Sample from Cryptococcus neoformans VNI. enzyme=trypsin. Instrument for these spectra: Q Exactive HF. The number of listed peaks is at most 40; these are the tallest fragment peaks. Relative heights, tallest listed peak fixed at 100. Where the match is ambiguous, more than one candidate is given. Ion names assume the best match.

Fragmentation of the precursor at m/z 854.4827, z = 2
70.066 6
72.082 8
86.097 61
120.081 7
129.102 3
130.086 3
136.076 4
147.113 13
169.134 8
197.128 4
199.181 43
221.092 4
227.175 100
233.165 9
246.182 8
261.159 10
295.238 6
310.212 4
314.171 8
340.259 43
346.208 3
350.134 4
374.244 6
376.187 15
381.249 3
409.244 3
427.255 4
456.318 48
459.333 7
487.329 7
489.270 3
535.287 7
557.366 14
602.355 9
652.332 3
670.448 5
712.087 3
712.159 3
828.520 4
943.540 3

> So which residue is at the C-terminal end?
It is lysine (K).

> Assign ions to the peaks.
70.07: immonium P; 72.08: immonium V; 86.10: immonium L/I; 120.08: immonium F; 129.10: y1-H2O; 130.09: y1-NH3; 136.08: immonium Y; 147.11: y1; 199.18: a2; 227.18: b2; 233.17: int(LF-CO); 246.18: y2; 261.16: int(LF); 310.21: int(PIV); 340.26: b3; 374.24: int(LLF); 376.19: int(LFD); 456.32: y4; 459.33: a4; 487.33: b4; 489.27: int(LLFD); 557.37: y5; 602.36: b5; 670.45: y6; 828.52: y8; 943.54: y9

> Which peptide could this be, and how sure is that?
LLLFDYDGTLTPIVK
ID confidence: 99%

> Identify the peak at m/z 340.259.
Ion b3 is the peak at m/z 340.259: the first 3 residues (LLL), charge 1+.

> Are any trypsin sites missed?
None were missed.

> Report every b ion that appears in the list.
b2, b3, b4 and b5.

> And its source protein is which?
Trehalose-6-phosphate phosphatase (TPS2, Q059G6), residues 701 to 715.